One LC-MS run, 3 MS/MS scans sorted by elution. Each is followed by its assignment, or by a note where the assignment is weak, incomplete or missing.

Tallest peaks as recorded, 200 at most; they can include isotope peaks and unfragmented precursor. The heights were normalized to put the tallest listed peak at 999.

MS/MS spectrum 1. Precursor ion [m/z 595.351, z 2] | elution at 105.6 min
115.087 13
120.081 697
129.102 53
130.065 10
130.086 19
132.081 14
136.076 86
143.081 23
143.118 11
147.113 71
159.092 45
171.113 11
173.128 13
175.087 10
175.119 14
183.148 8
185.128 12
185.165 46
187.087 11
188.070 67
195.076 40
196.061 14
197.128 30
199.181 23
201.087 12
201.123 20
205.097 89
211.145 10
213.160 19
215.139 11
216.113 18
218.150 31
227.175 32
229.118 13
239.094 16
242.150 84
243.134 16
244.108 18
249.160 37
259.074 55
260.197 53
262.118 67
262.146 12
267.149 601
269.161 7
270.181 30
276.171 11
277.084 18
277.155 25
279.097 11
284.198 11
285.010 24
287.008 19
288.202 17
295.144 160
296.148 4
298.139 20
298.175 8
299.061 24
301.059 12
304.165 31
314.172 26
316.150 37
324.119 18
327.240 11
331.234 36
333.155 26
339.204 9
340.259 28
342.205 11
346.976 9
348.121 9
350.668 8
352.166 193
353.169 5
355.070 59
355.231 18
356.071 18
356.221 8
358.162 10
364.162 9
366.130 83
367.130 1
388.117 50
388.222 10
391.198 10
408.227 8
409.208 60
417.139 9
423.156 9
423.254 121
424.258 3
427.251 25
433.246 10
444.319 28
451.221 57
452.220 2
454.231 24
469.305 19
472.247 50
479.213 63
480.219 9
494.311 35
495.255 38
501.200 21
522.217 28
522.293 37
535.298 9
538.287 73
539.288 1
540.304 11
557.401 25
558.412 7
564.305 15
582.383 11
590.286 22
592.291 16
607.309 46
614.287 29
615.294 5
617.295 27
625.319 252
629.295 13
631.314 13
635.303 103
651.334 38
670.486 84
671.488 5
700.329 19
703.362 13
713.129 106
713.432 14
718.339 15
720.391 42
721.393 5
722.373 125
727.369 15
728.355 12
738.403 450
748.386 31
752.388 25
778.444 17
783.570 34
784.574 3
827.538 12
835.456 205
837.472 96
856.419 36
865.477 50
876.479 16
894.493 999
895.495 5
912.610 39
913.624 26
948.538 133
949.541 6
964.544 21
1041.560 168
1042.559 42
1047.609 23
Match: EM(ox)EILLLIAK via the M+1 peak (prob. 90%)
Theoretical neutral mass: 1187.6835 Da; Matched intensity: 8%; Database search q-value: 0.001; Observed mass: 1188.687 Da (M+1 peak)
Peak assignments:
670.486: y(6)
147.113: y(1)
259.074: b(2)-18
129.102: y(1)-18
388.117: b(3)-18
912.610: y(8)
331.234: y(3)
783.570: y(7)
218.150: y(2)
614.287: b(5)-18
444.319: y(4)
557.401: y(5)
501.200: b(4)-18
201.123: y(2)-17
130.086: y(1)-17
277.084: b(2)
727.369: b(6)-18
671.488: y(6) M+1
615.294: b(5)-18 M+1
784.574: y(7) M+1

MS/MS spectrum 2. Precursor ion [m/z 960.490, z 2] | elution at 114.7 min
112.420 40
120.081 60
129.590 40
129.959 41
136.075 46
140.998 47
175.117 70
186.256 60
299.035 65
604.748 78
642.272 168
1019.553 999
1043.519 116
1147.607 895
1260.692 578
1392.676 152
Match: SDDQTLLGAPSGFEITIR (prob. 60%) / something else (prob. 40%)
Observed mass: 1918.965 Da
Peak assignments:
1019.553: y(9)
1147.607: y(11)
1260.692: y(12)
642.272: b(6)-18
175.117: y(1)
120.081: imm(F)

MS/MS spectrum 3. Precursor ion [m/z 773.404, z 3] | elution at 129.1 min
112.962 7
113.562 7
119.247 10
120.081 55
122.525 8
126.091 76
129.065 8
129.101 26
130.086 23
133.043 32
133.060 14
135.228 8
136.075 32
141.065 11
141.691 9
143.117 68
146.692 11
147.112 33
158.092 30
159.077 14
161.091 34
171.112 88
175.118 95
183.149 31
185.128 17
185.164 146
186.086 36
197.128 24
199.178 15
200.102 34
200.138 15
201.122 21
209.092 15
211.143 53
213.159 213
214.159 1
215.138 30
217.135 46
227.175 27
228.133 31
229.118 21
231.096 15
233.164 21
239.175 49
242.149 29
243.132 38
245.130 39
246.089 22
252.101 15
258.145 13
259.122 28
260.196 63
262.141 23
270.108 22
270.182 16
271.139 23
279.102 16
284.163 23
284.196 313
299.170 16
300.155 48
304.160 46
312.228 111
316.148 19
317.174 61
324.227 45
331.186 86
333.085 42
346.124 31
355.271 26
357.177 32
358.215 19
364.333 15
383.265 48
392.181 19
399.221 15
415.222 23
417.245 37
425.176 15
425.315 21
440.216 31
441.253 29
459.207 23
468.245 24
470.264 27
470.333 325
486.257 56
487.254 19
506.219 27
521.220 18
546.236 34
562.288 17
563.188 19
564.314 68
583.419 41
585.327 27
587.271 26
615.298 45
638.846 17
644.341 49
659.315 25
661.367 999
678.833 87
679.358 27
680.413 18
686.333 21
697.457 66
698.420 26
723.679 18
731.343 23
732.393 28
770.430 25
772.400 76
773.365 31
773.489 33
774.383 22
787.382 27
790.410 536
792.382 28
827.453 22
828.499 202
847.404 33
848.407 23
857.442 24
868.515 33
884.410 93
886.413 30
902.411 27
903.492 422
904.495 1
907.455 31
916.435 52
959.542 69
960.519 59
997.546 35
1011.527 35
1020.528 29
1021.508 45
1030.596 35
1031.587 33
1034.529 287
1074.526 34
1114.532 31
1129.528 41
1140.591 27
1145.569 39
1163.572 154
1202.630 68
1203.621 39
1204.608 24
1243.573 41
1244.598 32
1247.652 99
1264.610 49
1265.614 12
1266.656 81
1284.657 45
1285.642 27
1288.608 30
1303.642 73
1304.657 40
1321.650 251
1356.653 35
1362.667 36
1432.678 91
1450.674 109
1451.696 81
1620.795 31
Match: GLLVSDIK(ac)EGTEMIEPFIER (prob. 90%)
Theoretical neutral mass: 2317.1875 Da; Matched intensity: 57%; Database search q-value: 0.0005; Observed mass: 2317.190 Da
Peak assignments:
661.367: y(5)
790.410: y(6)
903.492: y(7)
284.196: b(3)
1034.529: y(8)
1321.650: y(11)
213.159: int. LV
1163.572: y(9)
185.164: int. LV-28
1450.674: y(12)
175.118: y(1)
1432.678: y(12)-18
171.112: b(2)
331.186: y(5)^2
1266.656: b(12)-18
126.091: imm(K(ac)-17)
1303.642: y(11)-18
143.117: a(2)
564.314: y(4)
486.257: int. SDIK(ac)
120.081: imm(F)
916.435: y(15)-17^2
1264.610: y(10)
644.341: y(5)-17
383.265: b(4)
300.155: int. K(ac)E
217.135: int. MI-28
304.160: y(2)
1284.657: b(12)
1304.657: y(11)-18 M+1
245.130: int. MI
1145.569: y(9)-18
243.132: int. IE
417.245: y(3)
997.546: b(9)
868.515: b(8)
357.177: int. K(ac)EG
1620.795: y(13)
158.092: y(1)-17
215.138: int. IE-28
585.327: b(6)
227.175: int. LL
355.271: a(4)
229.118: int. DI
201.122: int. DI-28
316.148: int. SDI
487.254: int. IEPF
358.215: int. PFI
399.221: int. DIK(ac)
199.178: int. LL-28
231.096: int. TE
159.077: int. GT
1265.614: y(10) M+1
141.065: int. GT-18
904.495: y(7) M+1

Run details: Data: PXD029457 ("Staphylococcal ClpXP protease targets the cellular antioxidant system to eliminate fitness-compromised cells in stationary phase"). Species: Staphylococcus aureus. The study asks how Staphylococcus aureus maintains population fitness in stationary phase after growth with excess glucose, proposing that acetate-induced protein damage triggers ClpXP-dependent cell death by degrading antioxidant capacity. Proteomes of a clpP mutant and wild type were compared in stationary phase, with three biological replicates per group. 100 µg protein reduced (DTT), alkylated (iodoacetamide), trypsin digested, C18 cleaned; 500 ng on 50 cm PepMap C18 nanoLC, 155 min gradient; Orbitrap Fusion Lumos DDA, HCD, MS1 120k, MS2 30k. Protein cleavage by trypsin. Instrument = Orbitrap Fusion Lumos.